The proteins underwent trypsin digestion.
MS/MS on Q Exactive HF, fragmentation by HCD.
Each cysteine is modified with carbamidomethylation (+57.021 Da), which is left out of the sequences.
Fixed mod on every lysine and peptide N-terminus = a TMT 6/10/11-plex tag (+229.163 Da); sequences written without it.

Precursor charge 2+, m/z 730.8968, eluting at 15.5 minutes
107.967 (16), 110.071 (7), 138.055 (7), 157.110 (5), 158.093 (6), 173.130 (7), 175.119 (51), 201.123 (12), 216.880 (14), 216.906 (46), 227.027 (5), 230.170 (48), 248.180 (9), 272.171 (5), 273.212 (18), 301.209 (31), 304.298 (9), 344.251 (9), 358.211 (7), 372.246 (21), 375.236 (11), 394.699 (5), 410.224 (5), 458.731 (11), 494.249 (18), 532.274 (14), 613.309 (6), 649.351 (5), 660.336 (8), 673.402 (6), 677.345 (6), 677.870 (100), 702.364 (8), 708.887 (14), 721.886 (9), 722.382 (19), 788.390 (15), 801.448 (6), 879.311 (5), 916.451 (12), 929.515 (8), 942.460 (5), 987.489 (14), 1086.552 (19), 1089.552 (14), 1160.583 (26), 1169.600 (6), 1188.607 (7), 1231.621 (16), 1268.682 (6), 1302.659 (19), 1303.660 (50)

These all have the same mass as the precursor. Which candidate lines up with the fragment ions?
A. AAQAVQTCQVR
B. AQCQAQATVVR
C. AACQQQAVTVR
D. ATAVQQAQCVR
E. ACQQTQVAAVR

C fits best. How many b and y ions does each candidate match? 5 for A, 7 for B, 15 for C, 3 for D and 3 for E.

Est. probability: 0.99
Fragment ions:
m/z 175.119: y1
m/z 230.170: tag ion
m/z 301.209: b1
m/z 1160.583: y10
m/z 372.246: b2
m/z 1086.552: b8
m/z 722.382: precursor-17^2
m/z 273.212: a1
m/z 788.390: b5
m/z 987.489: b7
m/z 1089.552: y9
m/z 532.274: b3
m/z 201.123: int VT
m/z 916.451: b6
m/z 375.236: y3
m/z 721.886: precursor-18^2
m/z 344.251: a2
m/z 660.336: b4
m/z 929.515: y8
m/z 173.130: int VT-28
m/z 358.211: y3-17
m/z 1169.600: b9-18
m/z 801.448: y7
m/z 673.402: y6
m/z 158.093: y1-17
m/z 1268.682: b10-18
m/z 157.110: y1-18